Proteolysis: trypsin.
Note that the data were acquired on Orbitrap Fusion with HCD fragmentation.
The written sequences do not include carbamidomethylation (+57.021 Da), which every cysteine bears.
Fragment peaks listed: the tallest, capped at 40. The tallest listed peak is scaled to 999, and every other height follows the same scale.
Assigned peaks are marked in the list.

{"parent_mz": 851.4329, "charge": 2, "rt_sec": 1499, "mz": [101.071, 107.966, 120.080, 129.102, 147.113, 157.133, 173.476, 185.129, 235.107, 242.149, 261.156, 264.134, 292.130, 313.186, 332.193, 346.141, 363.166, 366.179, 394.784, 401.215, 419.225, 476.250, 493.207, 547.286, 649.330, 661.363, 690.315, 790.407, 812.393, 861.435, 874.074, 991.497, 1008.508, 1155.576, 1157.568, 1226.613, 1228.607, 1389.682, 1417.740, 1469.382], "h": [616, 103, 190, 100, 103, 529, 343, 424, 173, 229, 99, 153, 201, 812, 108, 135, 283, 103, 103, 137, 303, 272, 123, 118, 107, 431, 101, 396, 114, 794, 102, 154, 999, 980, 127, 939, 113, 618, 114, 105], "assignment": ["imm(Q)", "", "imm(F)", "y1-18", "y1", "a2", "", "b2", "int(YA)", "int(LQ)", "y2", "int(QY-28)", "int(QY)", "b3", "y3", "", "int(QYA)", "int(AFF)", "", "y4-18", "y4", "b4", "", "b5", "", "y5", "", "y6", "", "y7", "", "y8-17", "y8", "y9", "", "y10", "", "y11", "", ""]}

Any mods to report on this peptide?
Yes. The peptide carries the following: a diglycine remnant of ubiquitin on K10.

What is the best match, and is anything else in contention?
ALQYAFFAEK[GG]SANK 0.99

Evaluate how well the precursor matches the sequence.
From the calculated m/z, 851.4334, an error of -0.6 ppm follows.